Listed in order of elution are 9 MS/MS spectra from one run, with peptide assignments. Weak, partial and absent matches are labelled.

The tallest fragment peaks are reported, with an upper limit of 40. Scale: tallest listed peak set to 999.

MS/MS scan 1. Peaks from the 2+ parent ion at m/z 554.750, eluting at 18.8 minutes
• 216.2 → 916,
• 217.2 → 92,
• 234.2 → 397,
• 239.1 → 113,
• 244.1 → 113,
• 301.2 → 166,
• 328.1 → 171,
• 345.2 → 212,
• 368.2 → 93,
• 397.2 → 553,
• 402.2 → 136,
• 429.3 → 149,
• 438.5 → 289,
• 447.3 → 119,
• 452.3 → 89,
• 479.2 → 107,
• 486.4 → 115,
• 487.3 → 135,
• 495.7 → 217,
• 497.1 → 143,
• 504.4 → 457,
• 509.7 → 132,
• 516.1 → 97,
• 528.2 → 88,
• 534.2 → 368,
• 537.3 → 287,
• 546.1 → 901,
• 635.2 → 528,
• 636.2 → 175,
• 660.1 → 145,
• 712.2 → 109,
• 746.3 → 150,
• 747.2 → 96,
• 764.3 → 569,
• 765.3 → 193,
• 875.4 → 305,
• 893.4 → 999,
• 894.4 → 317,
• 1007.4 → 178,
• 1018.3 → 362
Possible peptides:
* TNEETHYSK: 99%
Modifications: none
Formula: C46H69N13O19
Protein match: Ferredoxin--NADP reductase 2 (yumC, O05268)
Organism: Bacillus subtilis
Order not fixed by the main ion series: S8-K9
Identified fragments: 234.2 = y2, 397.2 = y3, 534.2 = y4, 635.2 = y5, 764.3 = y6, 893.4 = y7, 447.3 = y7++, 1007.4 = y8, 504.4 = y8++, 216.2 = b2, 345.2 = b3, 712.2 = b6, 875.4 = b7, 746.3 = y6-H2O, 328.1 = b3-NH3, 546.1 = prec-H2O++, 636.2 = y5 isotope, 765.3 = y6 isotope, 894.4 = y7 isotope

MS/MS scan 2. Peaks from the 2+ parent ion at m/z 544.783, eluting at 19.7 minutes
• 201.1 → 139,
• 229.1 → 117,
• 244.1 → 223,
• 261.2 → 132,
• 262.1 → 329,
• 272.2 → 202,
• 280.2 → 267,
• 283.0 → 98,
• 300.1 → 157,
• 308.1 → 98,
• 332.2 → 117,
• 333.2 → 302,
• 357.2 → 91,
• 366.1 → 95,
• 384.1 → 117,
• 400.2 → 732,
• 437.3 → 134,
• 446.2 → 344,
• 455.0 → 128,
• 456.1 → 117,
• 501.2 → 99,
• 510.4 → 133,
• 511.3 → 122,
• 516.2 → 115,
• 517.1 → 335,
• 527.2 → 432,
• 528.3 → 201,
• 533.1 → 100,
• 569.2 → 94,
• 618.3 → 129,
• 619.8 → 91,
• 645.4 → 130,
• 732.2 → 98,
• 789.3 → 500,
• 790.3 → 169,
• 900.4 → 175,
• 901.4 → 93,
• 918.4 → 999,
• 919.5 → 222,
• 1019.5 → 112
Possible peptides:
* AVEGNTALAN[Deamidated]K: 90%
Modifications: deamidation on N10
Formula: C45H77N13O18
Protein match: Superoxide dismutase [Mn] (sodA, P54375)
Organism: Bacillus subtilis
Order not fixed by the main ion series: A1-V2, N10-K11
Identified fragments: 262.1 = y2, 333.2 = y3, 446.2 = y4, 517.1 = y5, 618.3 = y6, 732.2 = y7, 789.3 = y8, 918.4 = y9, 300.1 = b3, 357.2 = b4, 244.1 = y2-H2O, 900.4 = y9-H2O, 272.2 = a3, 790.3 = y8 isotope, 919.5 = y9 isotope

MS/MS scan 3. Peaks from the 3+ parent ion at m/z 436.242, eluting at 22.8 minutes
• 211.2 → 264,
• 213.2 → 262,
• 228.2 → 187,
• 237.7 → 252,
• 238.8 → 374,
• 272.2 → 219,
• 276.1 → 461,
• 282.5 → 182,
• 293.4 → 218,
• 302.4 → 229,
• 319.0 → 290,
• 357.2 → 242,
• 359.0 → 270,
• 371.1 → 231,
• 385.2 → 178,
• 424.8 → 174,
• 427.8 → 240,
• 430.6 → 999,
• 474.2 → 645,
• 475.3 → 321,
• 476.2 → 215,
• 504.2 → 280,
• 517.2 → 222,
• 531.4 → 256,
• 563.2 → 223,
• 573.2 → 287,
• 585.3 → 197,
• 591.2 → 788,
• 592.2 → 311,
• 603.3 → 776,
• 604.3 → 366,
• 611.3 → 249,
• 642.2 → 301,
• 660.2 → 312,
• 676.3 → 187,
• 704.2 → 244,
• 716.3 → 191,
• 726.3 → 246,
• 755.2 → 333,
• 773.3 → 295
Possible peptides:
* AREFSLEK[Butyryl]TR: 90%
Modifications: butyrylation on K8
Formula: C57H95N17O18
Protein match: Elongation factor G (fusA, P80868)
Organism: Bacillus subtilis
Order not fixed by the main ion series: A1-E3, T9-R10
Identified fragments: 276.1 = y2, 474.2 = y3, 237.7 = y3++, 603.3 = y4, 716.3 = y5, 359.0 = y5++, 357.2 = b3, 504.2 = b4, 591.2 = b5, 704.2 = b6, 585.3 = y4-H2O, 573.2 = b5-H2O, 430.6 = prec-H2O+++, 592.2 = b5 isotope, 604.3 = y4 isotope

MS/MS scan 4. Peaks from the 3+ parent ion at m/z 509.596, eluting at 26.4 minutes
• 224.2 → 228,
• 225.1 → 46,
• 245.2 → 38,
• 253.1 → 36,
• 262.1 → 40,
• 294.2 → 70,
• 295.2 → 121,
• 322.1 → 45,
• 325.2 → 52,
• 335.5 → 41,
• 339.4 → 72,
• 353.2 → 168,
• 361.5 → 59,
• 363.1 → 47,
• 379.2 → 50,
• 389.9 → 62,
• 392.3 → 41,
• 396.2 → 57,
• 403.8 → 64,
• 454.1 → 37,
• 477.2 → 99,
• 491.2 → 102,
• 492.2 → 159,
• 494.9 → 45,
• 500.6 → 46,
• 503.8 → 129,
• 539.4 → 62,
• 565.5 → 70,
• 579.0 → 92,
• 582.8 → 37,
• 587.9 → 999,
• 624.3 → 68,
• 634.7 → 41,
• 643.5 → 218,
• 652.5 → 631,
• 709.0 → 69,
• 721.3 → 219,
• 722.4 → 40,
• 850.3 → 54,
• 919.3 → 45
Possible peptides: unknown

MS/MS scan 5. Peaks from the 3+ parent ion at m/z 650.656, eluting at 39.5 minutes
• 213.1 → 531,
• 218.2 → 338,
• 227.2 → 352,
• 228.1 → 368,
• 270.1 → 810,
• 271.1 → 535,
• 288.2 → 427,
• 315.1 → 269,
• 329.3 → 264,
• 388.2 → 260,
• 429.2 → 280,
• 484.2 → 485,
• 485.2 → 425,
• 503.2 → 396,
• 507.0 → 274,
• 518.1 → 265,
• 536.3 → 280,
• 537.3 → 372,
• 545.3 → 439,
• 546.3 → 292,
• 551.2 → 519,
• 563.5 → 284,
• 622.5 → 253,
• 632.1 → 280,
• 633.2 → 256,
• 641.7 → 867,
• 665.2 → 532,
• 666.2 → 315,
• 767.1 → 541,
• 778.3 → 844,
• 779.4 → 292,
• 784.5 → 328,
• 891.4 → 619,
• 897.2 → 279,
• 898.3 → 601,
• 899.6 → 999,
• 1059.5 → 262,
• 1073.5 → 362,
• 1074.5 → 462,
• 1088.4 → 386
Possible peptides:
* RTYDEILYETYN[Deamidated]GIAK: 98%
Modifications: deamidation on N12
Formula: C88H132N20O30
Protein match: 1,4-dihydroxy-2-naphthoyl-CoA synthase (menB, P23966)
Organism: Bacillus subtilis
Order not fixed by the main ion series: T2-D4, Y8-T10, G13-I14, A15-K16
Identified fragments: 218.2 = y2, 388.2 = y4, 503.2 = y5, 666.2 = y6, 1059.5 = y9, 897.2 = y15++, 536.3 = b4, 665.2 = b5, 778.3 = b6, 891.4 = b7, 518.1 = b4-H2O, 779.4 = b6 isotope

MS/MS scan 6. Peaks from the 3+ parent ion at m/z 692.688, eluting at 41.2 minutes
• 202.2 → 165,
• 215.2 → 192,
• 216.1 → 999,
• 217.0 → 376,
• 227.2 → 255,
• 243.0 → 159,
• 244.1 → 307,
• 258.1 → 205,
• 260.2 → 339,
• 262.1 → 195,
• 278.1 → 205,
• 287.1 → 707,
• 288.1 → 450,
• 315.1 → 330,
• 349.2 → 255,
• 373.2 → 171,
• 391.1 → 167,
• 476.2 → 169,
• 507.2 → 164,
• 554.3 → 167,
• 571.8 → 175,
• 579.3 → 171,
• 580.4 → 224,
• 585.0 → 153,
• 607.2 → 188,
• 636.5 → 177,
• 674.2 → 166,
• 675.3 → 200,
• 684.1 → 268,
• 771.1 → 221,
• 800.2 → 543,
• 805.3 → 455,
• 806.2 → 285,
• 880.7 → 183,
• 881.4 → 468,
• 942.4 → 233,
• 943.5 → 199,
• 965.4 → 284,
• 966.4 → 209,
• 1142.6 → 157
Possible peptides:
* TGGVYGGVLEAEHPEYGVLK as its M+1 isotope: 99%
Modifications: none
Formula: C94H143N23O30
Protein match: Uncharacterized protein YhaN (yhaN, O08455)
Organism: Bacillus subtilis
Order not fixed by the main ion series: T1-G3, Y5-G6, G7-L9, A11-E12, P14-E15, Y16-V18
Identified fragments: 260.2 = y2, 579.3 = y5, 805.3 = y7, 942.4 = y8, 1142.6 = y10, 571.8 = y10++, 636.5 = y11++, 771.1 = y14++, 881.4 = y16++, 216.1 = b3, 315.1 = b4, 965.4 = b19++, 675.3 = b14-H2O++, 287.1 = a4, 507.2 = a6, 806.2 = y7 isotope

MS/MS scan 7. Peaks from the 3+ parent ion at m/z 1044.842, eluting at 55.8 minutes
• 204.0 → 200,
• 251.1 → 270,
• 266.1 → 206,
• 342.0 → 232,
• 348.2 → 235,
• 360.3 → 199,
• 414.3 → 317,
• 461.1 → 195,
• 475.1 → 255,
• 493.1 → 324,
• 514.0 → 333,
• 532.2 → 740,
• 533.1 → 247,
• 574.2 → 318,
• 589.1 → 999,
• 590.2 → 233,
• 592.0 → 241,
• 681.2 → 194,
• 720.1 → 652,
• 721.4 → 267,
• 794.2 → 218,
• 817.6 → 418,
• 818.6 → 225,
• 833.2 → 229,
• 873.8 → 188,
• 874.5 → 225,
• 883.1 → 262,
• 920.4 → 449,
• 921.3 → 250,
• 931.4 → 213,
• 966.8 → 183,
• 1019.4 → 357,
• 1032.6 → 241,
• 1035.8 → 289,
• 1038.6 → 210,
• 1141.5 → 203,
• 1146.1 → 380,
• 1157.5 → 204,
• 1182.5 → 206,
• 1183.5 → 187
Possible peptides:
* ETFDVLHSIDLDIHQGEYVSIMGPSGSGK as its M+1 isotope: 95%
Modifications: none
Formula: C137H211N35O47S
Protein match: Uncharacterized ABC transporter ATP-binding protein YknY (yknY, O31711)
Organism: Bacillus subtilis
Order not fixed by the main ion series: E1-D4, V5-D10, D12-I13, H14-E17, P24-S25, G26-S27, G28-K29
Identified fragments: 204.0 = y2, 348.2 = y4, 532.2 = y6, 589.1 = y7, 720.1 = y8, 833.2 = y9, 920.4 = y10, 461.1 = y10++, 1019.4 = y11, 1182.5 = y12, 817.6 = y16++, 931.4 = y18++, 493.1 = b4, 1157.5 = b10, 475.1 = b4-H2O, 574.2 = b5-H2O, 592.0 = b5 or y12++, 966.8 = b17-NH3++ or b17-H2O++, 1038.6 = prec-H2O+++, 533.1 = y6 isotope, 590.2 = y7 isotope, 921.3 = y10 isotope, 1183.5 = y12 isotope

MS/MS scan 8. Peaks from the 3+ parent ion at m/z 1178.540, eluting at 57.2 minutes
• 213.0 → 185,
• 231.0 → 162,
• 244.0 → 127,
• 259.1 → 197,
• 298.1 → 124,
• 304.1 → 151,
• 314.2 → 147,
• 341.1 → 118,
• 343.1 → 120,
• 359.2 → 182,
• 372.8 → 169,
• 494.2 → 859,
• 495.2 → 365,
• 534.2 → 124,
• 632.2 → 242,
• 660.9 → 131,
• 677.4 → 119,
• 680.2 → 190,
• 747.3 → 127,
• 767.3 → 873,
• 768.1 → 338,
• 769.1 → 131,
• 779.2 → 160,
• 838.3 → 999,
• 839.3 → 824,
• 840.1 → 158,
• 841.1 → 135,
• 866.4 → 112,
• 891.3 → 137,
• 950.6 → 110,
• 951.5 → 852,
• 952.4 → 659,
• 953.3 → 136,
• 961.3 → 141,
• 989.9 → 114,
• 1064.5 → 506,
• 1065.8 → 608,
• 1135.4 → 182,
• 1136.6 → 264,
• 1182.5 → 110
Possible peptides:
* TEQGYAYFVHSYYIDGMEENALLASADYGVR as its M+1 isotope: 80%
* TEQGYAYFVHSYYIDGMEEN[Deamidated]ALLASADYGVR: 5%
Deamidation and a 13C precursor both add about 1 Da.
Protein match: Imidazole glycerol phosphate synthase subunit HisH (hisH, O34565)
Organism: Bacillus subtilis
Identified fragments (first sequence): 494.2 = y4, 680.2 = y6, 767.3 = y7, 838.3 = y8, 951.5 = y9, 1064.5 = y10, 1135.4 = y11, 231.0 = b2, 359.2 = b3, 213.0 = b2-H2O, 341.1 = b3-H2O, 632.2 = b6-H2O, 495.2 = y4 isotope, 768.1 = y7 isotope, 952.4 = y9 isotope

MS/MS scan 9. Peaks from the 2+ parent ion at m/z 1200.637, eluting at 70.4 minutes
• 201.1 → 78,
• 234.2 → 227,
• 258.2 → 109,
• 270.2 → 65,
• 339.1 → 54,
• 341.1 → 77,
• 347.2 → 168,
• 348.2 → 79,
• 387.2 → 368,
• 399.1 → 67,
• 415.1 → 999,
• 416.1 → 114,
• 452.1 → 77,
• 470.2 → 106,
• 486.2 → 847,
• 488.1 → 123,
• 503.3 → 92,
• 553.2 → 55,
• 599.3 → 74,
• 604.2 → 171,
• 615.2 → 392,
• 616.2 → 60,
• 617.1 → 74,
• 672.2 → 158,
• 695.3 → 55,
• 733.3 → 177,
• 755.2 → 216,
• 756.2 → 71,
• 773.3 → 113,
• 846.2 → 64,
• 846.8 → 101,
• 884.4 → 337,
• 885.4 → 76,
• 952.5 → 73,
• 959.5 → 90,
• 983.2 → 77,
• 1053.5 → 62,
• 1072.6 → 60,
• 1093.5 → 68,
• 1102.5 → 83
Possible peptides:
* LN[Ammonia-loss]GFAEGTEVTPELLLETGVISK: 70%
Identified fragments: 234.2 = y2, 347.2 = y3, 503.3 = y5, 604.2 = y6, 733.3 = y7, 959.5 = y9, 1072.6 = y10, 415.1 = b4, 486.2 = b5, 615.2 = b6, 672.2 = b7, 773.3 = b8, 1102.5 = b11, 755.2 = b8-H2O, 884.4 = b9-H2O, 387.2 = a4, 416.1 = b4 isotope, 616.2 = b6 isotope

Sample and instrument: The sample was obtained from Bacillus subtilis subsp. subtilis NCIB 3610 = ATCC 6051 = DSM 10. Sample conditions: strain: NCIB 3610; material: pellicle biofilm cells; time: 28 h. The protease used was trypsin. Peptides were fragmented with HCD. Expect fragment mass errors of up to 0.5 m/z.